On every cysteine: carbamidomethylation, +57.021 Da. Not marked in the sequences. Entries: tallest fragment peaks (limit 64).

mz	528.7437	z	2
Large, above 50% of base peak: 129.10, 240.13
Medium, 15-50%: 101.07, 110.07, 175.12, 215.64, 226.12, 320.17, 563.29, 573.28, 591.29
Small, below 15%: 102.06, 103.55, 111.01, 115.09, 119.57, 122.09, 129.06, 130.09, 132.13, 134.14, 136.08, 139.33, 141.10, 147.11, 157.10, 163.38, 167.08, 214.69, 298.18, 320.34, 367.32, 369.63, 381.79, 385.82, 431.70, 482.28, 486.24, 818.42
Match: unknown
Observed mass: 1055.473 Da

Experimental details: Sample origin: Homo sapiens. Sample details: material: cultured cells (cell line). What were the spectra measured on? Q Exactive HF.